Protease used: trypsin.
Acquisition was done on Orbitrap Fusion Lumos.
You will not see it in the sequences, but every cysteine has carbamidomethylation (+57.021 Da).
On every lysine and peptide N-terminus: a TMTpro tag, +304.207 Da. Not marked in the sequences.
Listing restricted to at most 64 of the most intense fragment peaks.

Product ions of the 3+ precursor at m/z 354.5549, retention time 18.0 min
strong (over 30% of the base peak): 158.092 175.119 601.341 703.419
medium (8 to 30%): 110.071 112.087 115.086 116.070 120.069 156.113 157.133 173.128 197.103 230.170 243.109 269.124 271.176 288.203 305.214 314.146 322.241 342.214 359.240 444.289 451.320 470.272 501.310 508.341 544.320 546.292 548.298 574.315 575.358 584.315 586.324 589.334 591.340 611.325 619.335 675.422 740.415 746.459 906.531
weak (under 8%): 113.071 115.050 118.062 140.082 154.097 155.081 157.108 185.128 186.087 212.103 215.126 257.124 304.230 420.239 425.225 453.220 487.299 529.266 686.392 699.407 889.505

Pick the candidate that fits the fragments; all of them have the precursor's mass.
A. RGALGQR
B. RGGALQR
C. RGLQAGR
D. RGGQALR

Answer: D

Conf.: very strong
Matched peaks:
  112.087 imm(R-NH3)
  115.050 internal GG
  157.108 y1-H2O
  157.133 internal AL-CO
  158.092 y1-NH3
  175.119 y1
  185.128 internal AL
  186.087 internal GQ
  243.109 internal GGQ
  257.124 internal GQA
  271.176 y2-NH3
  288.203 y2
  305.214 tag ion
  314.146 internal GGQA
  342.214 y3-NH3
  359.240 y3
  470.272 y4-NH3
  487.299 y4
  501.310 b2-NH3
  544.320 y5
  575.358 b3
  584.315 y6-NH3
  601.341 y6
  675.422 a4
  686.392 b4-NH3
  703.419 b4